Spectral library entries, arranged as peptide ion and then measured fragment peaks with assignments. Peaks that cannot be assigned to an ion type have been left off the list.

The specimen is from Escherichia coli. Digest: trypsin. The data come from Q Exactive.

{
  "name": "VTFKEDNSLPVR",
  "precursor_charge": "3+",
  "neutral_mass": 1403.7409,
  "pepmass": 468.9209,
  "peakList": [[102.055, 6, "imm(E)"], [120.081, 18, "imm(F)"], [158.092, 4, "y1-17"], [173.128, 37, "a2"], [175.119, 39, "y1"], [183.113, 6, "b2-18"], [201.123, 22, "b2"], [274.187, 9, "y2"], [353.228, 3, "y3-18"], [354.214, 9, "y3-17"], [371.240, 100, "y3"], [484.323, 9, "y4"], [571.363, 8, "y5"], [685.396, 6, "y6"], [720.350, 5, "b6"], [800.421, 6, "y7"], [834.392, 6, "b7"], [921.423, 4, "b8"], [929.464, 17, "y8"]]
}
Chance of being right: 0.99